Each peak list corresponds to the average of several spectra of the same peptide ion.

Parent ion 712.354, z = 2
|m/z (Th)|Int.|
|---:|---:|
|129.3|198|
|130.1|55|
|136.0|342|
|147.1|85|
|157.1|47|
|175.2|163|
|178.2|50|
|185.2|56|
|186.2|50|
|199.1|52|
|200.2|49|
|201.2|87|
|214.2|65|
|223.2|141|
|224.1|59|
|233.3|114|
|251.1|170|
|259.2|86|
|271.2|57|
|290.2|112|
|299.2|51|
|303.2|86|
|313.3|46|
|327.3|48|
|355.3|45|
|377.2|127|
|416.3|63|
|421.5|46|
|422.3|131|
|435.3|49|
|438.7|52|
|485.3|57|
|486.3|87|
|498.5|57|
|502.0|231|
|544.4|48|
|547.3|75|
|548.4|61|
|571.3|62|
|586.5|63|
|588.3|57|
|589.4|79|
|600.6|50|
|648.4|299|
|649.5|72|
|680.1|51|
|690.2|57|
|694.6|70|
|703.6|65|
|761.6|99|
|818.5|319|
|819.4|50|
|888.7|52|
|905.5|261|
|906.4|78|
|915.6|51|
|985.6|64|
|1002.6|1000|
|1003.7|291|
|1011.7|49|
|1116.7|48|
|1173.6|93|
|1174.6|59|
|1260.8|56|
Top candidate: YSGNPSGITMLQR
Certainty: 99%
Formula: C60H98N18O20S | Theoretical neutral mass: 1422.6925 Da | Share of listed intensity explained: 62%
Explained peaks: y9 (1002.6) | y7 (818.5) | y5 (648.4) | y9 isotope (1003.7) | y8 (905.5) | y9²⁺ (502.0) | b2 (251.1) | y1 (175.2) | a2 (223.2) | b4 (422.3) | b2-H2O (233.3) | b3-H2O (290.2) | y6 (761.6) | y11 (1173.6) | y2 (303.2) | b6-NH3 (589.4) | y8 isotope (906.4) | y4 (547.3) | y5 isotope (649.5) | y9-NH3 (985.6) | y3 (416.3) | y11 isotope (1174.6) | b6-H2O (588.3) | y12 (1260.8) | y7 isotope (819.4) | y10 (1116.7) | y1-H2O (157.1)

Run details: In terms of species, the sample is from Zea mays. For these spectra the fragmentation method was HCD. The fragment scans are low resolution (about ±0.5 m/z).